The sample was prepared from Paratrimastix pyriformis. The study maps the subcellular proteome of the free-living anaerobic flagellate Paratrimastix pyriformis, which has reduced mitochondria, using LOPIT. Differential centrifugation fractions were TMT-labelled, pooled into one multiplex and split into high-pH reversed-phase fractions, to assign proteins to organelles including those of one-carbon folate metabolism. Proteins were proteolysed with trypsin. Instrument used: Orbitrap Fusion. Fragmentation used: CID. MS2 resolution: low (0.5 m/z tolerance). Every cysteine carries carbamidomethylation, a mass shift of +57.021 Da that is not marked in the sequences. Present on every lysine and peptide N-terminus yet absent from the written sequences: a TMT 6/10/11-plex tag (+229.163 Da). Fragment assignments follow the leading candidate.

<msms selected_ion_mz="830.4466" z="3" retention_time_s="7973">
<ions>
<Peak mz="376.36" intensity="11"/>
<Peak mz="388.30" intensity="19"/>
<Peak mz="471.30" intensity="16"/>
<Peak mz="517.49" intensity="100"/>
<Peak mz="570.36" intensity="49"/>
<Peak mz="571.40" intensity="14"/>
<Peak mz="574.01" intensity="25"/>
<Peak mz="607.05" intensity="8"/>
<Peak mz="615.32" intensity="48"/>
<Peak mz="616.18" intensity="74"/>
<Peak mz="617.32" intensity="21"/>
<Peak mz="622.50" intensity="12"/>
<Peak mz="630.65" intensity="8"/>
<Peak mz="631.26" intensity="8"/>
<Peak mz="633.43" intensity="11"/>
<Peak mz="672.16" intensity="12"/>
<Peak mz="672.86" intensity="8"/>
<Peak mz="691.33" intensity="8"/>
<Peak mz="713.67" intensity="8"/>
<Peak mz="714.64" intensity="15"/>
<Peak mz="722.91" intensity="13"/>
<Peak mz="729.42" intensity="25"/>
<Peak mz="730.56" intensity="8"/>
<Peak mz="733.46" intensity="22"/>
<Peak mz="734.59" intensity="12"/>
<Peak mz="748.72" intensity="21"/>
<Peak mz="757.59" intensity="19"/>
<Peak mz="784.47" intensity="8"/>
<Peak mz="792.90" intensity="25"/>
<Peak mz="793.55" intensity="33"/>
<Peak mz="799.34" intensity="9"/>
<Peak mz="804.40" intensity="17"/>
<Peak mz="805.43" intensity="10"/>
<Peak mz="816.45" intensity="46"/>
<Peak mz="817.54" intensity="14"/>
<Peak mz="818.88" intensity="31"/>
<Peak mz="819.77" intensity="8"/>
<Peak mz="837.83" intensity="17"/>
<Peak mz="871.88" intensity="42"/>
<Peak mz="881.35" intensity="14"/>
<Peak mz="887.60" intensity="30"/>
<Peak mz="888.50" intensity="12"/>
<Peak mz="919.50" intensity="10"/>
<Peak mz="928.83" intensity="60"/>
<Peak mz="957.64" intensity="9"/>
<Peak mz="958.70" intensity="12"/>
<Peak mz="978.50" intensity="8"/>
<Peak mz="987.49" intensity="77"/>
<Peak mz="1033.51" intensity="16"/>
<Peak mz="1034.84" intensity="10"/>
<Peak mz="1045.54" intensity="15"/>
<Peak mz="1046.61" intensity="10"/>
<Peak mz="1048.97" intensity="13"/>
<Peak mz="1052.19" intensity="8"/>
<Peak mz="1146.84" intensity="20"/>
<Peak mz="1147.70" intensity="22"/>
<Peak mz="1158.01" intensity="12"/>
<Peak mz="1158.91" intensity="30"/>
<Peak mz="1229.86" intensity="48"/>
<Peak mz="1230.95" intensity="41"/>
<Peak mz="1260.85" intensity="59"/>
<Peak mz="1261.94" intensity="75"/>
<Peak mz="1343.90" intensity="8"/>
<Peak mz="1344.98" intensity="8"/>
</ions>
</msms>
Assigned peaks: 388.30 y3, 471.30 b3, 517.49 y4, 570.36 b4, 571.40 b4+i, 615.32 y12(2+), 631.26 b10(2+), 722.91 b12(2+), 729.42 y6, 730.56 y6+i, 733.46 b5, 734.59 b5+i, 757.59 b13-18(2+), 804.40 b6, 805.43 b6+i, 816.45 y7, 817.54 y7+i, 837.83 b15(2+), 881.35 b16(2+), 887.60 y8, 888.50 y8+i, 928.83 b17-18(2+), 958.70 y9, 987.49 b18(2+), 1033.51 b8, 1045.54 y10, 1046.61 y10+i, 1146.84 b9, 1158.01 b21(2+), 1229.86 y12, 1230.95 y12+i, 1260.85 b10, 1343.90 y13, 1344.98 y13+i
Candidates, best first:
1) GAIVYANDLNPSSAASLVENVR | almost certain, 99%
PTMs: only the fixed ones
Elemental formula: C105[13C]4H178N29[15N]O36
Theoretical neutral mass: 2488.3125 Da
Share of listed intensity explained: 61%
Bond coverage: 15 of 21
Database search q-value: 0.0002
From protein: tRNA (guanine(37)-N1)-methyltransferase (PAPYR_1245, A0ABQ8USH8)
Position in protein: 259-280
Taxon: Paratrimastix pyriformis
Measured neutral mass: 2488.318 Da